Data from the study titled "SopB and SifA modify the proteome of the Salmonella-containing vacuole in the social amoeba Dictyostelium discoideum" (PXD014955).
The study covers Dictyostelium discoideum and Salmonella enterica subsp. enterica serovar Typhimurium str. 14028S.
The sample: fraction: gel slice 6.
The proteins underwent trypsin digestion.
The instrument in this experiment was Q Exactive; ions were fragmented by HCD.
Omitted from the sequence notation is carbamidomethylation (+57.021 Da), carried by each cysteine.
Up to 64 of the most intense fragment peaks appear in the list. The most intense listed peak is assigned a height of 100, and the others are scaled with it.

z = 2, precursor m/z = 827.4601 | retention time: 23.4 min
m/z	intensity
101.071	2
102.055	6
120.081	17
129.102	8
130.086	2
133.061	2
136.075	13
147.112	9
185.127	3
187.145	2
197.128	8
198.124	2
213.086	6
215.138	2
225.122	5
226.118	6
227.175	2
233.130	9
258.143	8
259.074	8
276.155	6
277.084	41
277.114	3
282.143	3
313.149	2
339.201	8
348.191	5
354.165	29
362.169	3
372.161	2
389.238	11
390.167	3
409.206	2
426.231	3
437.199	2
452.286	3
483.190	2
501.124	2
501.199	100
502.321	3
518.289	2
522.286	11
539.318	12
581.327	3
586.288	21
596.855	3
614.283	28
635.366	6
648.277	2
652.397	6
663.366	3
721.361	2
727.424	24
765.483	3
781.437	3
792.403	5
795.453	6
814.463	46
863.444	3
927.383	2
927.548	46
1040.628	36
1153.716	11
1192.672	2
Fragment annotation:
- b4, 501.199
- y8, 927.548
- y7, 814.463
- internal-EM[+15.9949], 277.084
- y9, 1040.628
- b3, 354.165
- b5, 614.283
- a5, 586.288
- y3, 389.238
- y10, 1153.716
- y1, 147.112
- y1-18, 129.102
- internal-PQL, 339.201
- internal-EM[+15.9949]-18, 259.074
- y2-18, 258.143
- a2, 197.128
- y2, 276.155
- prec-64^2, 795.453
- Imm-E, 102.055
- internal-PQ, 226.118
- b2, 225.122
- y4, 502.321
- internal-ISPQ, 426.231
- internal-PQLLE, 581.327
- b6-64, 663.366
- internal-IEM[+15.9949], 390.167
- internal-PQLL, 452.286
- Imm-Q, 101.071
- internal-PQ-28, 198.124
- internal-II, 227.175
- b4-64, 437.199
- y1-17, 130.086
- internal-SPQ, 313.149
- b4-18, 483.190
Best candidate: [-17.0265]-QIEM[+15.9949]IIISPQLLEK (confidence 99%)
Error: -0.2 ppm; Backbone bonds with an ion: 10 of 13; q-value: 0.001; Protein match: 26S proteasome non-ATPase regulatory subunit 13 (psmD13, Q54NQ0); Species: Dictyostelium discoideum; Observed mass: 1652.906 Da; Residues the ladder does not order: Q1-I2, S8-Q10